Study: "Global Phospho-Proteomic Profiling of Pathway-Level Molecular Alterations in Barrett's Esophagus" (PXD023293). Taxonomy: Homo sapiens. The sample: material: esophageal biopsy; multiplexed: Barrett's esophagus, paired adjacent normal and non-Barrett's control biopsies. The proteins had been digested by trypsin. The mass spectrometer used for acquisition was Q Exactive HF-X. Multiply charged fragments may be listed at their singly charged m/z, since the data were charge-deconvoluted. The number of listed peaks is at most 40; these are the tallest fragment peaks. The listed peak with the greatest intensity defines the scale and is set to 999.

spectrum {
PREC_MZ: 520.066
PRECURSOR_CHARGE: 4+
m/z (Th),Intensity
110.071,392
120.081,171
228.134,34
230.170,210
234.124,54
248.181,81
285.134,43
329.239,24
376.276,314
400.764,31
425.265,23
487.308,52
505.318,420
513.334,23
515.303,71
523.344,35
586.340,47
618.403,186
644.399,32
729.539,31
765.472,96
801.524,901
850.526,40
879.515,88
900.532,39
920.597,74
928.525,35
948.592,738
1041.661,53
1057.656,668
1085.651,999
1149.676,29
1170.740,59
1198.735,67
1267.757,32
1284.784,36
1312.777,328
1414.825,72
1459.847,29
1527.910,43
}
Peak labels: imm H 110.071, imm F 120.081, internal-IN 228.134, whole tag 230.170, internal-FH 285.134, b(1) 329.239, y(1) 376.276, y(2)-H2O 487.308, y(2) 505.318, y(3) 618.403, y(4) 765.472, b(3) 801.524, y(5) 879.515, a(4) 920.597, b(4) 948.592, a(5) 1057.656, b(5) 1085.651, a(6) 1170.740, b(6) 1198.735, a(7) 1284.784, b(7) 1312.777, b(8) 1459.847
Best hit: [+229.1629]-VK[+229.1629]DFHINFLEK[+229.1629]
How sure: 99%
Formula: C90[13C]12H160N19[15N]3O23; Monoisotopic mass: 2076.2340 Da; Explained intensity: 88%; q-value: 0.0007; Protein's organism: Homo sapiens; Order taken from the database: K2-D3